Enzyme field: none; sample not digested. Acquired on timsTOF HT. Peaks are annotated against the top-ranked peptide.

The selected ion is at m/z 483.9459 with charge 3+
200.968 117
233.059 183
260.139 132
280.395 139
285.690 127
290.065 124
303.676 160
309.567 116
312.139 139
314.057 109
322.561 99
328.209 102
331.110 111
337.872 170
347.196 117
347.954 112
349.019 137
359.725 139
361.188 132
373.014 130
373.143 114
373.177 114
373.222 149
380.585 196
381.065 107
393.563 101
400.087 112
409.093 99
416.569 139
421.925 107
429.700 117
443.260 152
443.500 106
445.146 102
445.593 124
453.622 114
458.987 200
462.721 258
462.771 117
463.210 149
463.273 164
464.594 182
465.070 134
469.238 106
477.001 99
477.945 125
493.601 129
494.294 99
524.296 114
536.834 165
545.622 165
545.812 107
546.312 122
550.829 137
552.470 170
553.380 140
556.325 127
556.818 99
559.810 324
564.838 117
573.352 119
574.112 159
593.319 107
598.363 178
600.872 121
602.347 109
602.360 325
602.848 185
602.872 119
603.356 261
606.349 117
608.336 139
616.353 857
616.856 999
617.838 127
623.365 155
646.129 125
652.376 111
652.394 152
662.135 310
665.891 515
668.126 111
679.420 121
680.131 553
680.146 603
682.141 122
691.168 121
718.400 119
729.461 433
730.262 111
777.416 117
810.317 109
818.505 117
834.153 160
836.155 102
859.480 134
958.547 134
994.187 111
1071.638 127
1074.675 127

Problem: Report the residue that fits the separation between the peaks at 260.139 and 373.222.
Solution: Spacing 113.083 -> leucine or isoleucine (L/I), residue mass 113.084.

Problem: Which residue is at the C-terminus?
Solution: That is threonine (T).

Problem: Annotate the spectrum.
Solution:
b2	260.139
y6-NH3^2	328.209
b6^2	361.188
b3	373.222
prec-H2O^3	477.945
b9^2	524.296
b10^2	559.810
b11^2	616.353
b11^2 13C	616.856
b12^2	665.891
y7	729.461

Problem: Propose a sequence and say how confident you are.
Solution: MKLNFSGLRALVT
Estimated probability: 99%
Alternative assignments: none

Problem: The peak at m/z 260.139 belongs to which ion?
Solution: The ion observed at m/z 260.139 is b2. It represents the first 2 residues (MK), charge 1+.

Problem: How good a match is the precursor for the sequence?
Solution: Compared with the calculated m/z (483.9464), the error amounts to -1.0 ppm.

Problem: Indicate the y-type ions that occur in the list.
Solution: y7.

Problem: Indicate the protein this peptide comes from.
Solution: Carbonyl reductase [NADPH] 2 (Cbr2, P08074), residues 1 to 13.